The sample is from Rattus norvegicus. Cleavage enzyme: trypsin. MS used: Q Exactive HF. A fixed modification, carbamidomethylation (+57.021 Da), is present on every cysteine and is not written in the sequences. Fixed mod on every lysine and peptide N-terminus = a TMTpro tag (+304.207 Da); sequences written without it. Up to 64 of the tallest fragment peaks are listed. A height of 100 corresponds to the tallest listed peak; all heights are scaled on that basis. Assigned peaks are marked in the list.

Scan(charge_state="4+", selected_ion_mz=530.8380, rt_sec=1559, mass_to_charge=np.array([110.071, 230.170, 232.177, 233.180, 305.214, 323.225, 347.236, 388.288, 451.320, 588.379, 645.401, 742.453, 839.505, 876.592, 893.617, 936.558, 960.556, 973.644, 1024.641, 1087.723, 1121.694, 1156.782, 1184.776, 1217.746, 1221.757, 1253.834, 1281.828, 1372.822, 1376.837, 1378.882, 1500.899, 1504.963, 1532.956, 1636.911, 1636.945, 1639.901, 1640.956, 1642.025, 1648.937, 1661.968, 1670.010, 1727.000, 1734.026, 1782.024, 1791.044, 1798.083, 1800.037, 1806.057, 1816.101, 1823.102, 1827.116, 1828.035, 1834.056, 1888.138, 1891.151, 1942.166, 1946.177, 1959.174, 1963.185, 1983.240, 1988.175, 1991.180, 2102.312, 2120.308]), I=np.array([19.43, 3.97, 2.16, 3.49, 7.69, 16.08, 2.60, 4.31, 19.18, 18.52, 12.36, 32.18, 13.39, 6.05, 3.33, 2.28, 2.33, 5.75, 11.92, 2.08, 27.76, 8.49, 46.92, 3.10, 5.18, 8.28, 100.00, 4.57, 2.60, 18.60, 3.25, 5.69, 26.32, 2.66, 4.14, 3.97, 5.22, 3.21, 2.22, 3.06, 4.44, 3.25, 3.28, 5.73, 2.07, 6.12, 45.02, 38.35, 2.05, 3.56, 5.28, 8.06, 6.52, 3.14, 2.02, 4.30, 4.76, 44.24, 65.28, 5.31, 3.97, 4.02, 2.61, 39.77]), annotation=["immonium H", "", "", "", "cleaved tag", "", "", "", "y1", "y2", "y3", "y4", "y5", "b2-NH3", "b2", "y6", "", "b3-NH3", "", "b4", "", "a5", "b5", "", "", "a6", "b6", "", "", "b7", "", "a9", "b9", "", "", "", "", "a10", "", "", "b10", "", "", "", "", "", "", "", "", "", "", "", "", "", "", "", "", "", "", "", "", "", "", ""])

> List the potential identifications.
KRPPPPPPGHK
Est. probability: 99%

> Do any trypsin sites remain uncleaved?
The count is 1, after K1.